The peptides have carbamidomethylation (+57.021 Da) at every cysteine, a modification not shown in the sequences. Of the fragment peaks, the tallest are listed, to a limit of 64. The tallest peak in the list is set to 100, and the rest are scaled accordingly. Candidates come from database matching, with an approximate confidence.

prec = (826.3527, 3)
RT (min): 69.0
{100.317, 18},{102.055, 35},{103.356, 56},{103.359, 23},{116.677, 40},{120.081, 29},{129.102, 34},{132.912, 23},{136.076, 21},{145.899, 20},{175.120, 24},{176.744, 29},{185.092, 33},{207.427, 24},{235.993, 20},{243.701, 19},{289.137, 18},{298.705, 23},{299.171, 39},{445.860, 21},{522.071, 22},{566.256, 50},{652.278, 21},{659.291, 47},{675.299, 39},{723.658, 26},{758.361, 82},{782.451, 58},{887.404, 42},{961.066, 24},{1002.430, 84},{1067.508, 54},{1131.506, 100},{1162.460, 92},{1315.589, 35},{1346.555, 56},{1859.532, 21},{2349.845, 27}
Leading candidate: NRDCIVEDCPSPGEYIDYM[Oxidation]K [fairly confident]
Calculated monoisotopic mass: 2476.0345 Da | Cleavages seen: 6 of 19 | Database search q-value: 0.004 | Protein match: Sialidase (TCNA, A0A2B4SWB6)
Peaks accounted for:
102.055 imm E
129.102 y1-H2O+
136.076 imm Y
185.092 internal PS
566.256 y9++
659.291 b5+
675.299 internal PGEYID
758.361 b6+
887.404 b7+
1002.430 b8+
1067.508 y9-CH4SO+
1131.506 y9+
1162.460 b9+
1315.589 y11+
1346.555 b11+

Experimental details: Sample origin: Stylophora pistillata. Recorded for this sample: material: skeleton (cleaned skeletal powder); treatment: BS3 cross-linking; extract: EDTA-soluble skeletal organic matrix. Proteolysis was carried out with trypsin. The peptides were measured on Q Exactive HF.